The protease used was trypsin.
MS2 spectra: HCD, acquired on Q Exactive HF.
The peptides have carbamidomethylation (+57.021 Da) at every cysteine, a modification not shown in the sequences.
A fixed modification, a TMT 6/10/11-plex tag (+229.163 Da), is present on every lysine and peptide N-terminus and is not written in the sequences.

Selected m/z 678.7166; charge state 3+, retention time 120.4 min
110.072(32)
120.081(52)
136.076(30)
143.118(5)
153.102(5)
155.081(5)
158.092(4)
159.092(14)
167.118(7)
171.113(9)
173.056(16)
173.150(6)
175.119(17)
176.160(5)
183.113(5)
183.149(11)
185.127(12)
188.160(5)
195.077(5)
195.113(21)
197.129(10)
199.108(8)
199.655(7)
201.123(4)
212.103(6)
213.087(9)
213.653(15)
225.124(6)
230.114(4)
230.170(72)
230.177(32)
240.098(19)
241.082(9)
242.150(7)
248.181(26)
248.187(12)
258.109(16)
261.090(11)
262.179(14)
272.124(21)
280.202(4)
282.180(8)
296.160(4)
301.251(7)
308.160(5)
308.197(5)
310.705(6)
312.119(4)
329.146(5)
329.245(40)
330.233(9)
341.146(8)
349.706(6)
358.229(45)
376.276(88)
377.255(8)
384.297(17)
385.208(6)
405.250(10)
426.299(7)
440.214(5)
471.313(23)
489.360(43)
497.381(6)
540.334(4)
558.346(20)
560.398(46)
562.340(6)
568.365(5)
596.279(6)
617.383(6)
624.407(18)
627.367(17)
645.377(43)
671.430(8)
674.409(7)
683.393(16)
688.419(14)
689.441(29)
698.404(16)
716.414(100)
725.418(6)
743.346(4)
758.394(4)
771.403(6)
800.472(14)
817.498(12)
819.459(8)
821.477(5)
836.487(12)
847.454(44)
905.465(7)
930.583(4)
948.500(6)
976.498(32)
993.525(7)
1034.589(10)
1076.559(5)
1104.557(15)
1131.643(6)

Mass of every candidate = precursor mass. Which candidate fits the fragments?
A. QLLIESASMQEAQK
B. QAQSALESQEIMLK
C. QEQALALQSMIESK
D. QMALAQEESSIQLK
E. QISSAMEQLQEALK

E, sequence QISSAMEQLQEALK. The b and y ions that match come to 3 for A, 4 for B, 3 for C, 3 for D and 14 for E.

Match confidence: 99%
Fragment ions: 716.414 b5+, 376.276 y1+, 230.170 whole tag, 560.398 y3+, 358.229 b1+, 847.454 b6+, 489.360 y2+, 645.377 b4+, 976.498 b7+, 689.441 y4+, 471.313 b2+, 558.346 b3+, 240.098 int. EQ-H2O, 627.367 b4-H2O+, 698.404 b5-H2O+, 258.109 int. EQ, 1104.557 b8+, 800.472 y5-NH3+, 688.419 a5+, 817.498 y5+, 185.127 int. AL, 261.090 int. ME, 330.233 a1+, 819.459 a6+, 671.430 y4-H2O+, 242.150 int. QL, 617.383 a4+, 948.500 a7+, 329.146 int. QEA, 183.113 int. IS-H2O, 1076.559 a8+, 540.334 b3-H2O+, 230.114 int. EQ-CO, 930.583 y6+, 201.123 int. IS